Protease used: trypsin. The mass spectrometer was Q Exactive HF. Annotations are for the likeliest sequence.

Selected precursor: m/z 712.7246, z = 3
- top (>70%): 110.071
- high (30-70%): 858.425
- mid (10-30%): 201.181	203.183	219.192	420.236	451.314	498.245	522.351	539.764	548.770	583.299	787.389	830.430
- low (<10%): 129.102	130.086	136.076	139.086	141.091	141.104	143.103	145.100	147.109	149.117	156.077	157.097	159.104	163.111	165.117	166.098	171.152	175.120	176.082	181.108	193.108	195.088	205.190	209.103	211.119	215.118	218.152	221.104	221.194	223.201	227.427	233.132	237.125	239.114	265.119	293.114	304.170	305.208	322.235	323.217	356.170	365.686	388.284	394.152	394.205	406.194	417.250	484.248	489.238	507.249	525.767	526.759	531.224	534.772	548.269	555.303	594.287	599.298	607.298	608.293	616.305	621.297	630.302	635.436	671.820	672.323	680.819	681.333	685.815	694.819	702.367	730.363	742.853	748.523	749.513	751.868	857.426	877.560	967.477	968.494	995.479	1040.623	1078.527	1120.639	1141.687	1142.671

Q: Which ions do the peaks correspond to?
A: immonium H (110.071); immonium Y (136.076); internal AH-CO (181.108); internal AH (209.103); internal HT-CO (211.119); internal HT-H2O (221.104); internal HT (239.114); internal TY (265.119); internal YE (293.114); internal YEL (406.194); b1 (420.236); y1 (451.314); b6-H2O 2+ (489.238); b6 2+ (498.245); y2 (522.351); b7-H2O 2+ (539.764); b7 2+ (548.770); a2 (555.303); b2 (583.299); b8-H2O 2+ (621.297); b8 2+ (630.302); y3 (635.436); b9-H2O 2+ (685.815); b9 2+ (694.819); a3 (702.367); b3 (730.363); y4 (748.523); b4 (787.389); a5 (830.430); b5 (858.425); y5 (877.560); b6 (995.479); y6 (1040.623); b7-H2O (1078.527)

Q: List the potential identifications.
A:
- [iTRAQ8plex]-DYFGAHTYELLAK[iTRAQ8plex]	99%

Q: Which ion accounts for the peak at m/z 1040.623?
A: Assignment for m/z 1040.623: y6, i.e. the last 6 residues (YELLAK), charge 1+.

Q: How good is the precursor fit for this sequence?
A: The calculated m/z is 712.7244, so the error is +0.3 ppm.